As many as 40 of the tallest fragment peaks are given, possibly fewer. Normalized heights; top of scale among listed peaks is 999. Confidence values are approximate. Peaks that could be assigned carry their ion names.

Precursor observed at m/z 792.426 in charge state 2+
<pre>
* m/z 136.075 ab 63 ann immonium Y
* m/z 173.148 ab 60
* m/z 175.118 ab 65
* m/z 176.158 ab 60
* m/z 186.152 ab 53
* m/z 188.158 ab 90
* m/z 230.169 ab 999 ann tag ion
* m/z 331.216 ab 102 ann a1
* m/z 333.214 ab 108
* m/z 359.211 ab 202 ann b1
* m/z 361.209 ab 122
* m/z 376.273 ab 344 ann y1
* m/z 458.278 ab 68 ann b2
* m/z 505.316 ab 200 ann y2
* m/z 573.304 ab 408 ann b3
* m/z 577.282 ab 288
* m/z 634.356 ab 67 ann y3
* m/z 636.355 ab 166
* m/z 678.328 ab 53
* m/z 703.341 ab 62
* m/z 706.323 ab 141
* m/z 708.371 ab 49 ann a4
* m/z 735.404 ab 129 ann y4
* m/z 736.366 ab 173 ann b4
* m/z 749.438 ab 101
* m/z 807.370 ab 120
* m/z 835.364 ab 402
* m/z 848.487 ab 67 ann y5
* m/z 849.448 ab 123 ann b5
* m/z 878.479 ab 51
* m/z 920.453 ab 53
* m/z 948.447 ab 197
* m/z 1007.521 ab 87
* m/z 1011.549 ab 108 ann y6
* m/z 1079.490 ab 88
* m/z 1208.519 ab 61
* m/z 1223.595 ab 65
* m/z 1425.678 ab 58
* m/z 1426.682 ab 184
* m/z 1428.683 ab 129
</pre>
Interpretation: [+229.1629]-EVDYLTEEK[+229.1629]
Match probability: 0.99
PTMs: a TMT 6/10/11-plex tag on the N-terminus and a TMT 6/10/11-plex tag on K9
Monoisotopic mass: 1582.8496 Da
Intensity explained: 52%
Backbone bonds with an ion: 8 of 8
Neutral mass: 1582.837 Da
Apparently also in the isolation window: [+229.1629]-MTDEEIMEK[+229.1629], 2+, precursor 792.40. Ions: b3 at 577.282; y3 at 636.355; b4 at 706.323; y4 at 749.438; b5 at 835.364; y5 at 878.479; b6 at 948.447; y6 at 1007.521; b7 at 1079.490; y8 at 1223.595

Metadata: Digest: trypsin. Fragmentation: HCD.